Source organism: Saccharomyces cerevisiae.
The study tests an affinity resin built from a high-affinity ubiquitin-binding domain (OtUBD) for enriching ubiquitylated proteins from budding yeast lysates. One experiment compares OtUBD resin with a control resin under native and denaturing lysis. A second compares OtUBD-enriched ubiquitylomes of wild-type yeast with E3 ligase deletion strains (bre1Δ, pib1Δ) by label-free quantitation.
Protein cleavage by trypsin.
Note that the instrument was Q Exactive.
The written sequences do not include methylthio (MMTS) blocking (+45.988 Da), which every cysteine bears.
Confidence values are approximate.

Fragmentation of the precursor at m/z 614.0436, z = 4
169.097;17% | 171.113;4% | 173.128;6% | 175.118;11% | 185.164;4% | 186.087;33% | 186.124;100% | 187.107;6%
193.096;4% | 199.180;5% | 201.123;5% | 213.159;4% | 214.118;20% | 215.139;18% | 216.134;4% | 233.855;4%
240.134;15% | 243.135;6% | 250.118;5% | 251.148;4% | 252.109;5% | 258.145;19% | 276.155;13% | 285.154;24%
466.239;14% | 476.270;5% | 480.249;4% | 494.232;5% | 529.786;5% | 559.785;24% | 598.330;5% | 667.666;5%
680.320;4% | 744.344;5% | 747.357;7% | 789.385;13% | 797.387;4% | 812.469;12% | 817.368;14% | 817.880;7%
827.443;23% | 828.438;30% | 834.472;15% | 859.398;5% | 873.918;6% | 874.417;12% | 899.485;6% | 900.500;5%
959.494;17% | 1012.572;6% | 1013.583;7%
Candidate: NVLENHINNGDDERDIETVEK
Chance of being right: 90%
PTMs: none; Molecular formula: C100H161N31O41; Theoretical neutral mass: 2452.1466 Da; Species: Saccharomyces cerevisiae
Fragment matches: 276.16 y(2) +EK; 476.27 y(4) +TV; 559.79 y(9)++; 817.37 y(14)++; 873.92 y(15)++ +I; 747.36 y(19)+++; 214.12 b(2) +NV; 258.15 y(2)-H2O; 186.12 a(2); 494.23 int LENH; 874.42 y(15)++ isotope